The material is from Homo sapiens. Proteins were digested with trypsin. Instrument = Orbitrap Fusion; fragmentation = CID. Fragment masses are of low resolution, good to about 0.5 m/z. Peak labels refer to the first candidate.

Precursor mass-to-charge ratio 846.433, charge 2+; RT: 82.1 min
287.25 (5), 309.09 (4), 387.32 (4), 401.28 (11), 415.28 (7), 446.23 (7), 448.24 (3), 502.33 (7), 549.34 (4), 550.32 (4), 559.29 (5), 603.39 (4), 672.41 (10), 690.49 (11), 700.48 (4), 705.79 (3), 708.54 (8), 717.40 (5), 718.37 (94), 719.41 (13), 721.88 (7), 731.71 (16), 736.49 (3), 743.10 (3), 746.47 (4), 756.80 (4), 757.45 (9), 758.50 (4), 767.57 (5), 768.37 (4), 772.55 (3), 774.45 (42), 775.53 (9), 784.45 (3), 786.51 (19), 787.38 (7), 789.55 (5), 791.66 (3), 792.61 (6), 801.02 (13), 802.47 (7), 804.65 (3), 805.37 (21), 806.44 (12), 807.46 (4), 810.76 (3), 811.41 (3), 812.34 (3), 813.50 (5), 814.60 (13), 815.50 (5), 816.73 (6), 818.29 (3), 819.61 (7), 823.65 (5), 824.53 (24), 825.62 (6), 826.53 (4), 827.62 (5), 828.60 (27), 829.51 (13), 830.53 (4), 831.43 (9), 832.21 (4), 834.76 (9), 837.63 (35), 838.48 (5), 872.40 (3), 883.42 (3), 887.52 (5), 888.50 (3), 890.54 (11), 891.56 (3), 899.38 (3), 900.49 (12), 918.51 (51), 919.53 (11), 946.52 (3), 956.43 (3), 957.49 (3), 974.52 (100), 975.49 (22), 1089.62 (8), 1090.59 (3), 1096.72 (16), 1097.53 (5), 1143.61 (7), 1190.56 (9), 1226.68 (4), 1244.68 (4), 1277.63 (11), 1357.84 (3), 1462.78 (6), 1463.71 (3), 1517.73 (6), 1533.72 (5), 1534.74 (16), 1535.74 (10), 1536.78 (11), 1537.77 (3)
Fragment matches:
448.24 → y3 +IC[Carbamidomethyl]R
549.34 → y4 +T
774.45 → y6 +PQ
887.52 → y7 +L
974.52 → y8 +S
1089.62 → y9 +D
1190.56 → y10 +T
1277.63 → y11 +S
287.25 → b1 +[TMT6plex]-G
415.28 → b2 +Q
502.33 → b3 +S
603.39 → b4 +T
718.37 → b5 +D
805.37 → b6 +S
918.51 → b7 +L
1143.61 → b9 +PQ
1244.68 → b10 +T
1357.84 → b11 +I
1517.73 → b12 +C[Carbamidomethyl]
757.45 → y6-NH3
956.43 → y8-H2O
700.48 → b5-H2O
900.49 → b7-H2O
1226.68 → b10-H2O
387.32 → a2
690.49 → a5
890.54 → a7
837.63 → precursor-H2O++
719.41 → b5 M+1
758.50 → y6-NH3 M+1
775.53 → y6 M+1
806.44 → b6 M+1
888.50 → y7 M+1
919.53 → b7 M+1
975.49 → y8 M+1
1090.59 → y9 M+1
Ranking: {"[TMT6plex]-GQSTDSLPQTIC[Carbamidomethyl]R": 0.99}
Molecular formula: C66[13C]4H119N20[15N]O25S
Calculated monoisotopic mass: 1690.8511 Da
Share of listed intensity explained: 57%
Protein's organism: Homo sapiens
Measured neutral mass: 1690.851 Da
Order taken from the database: P8-Q9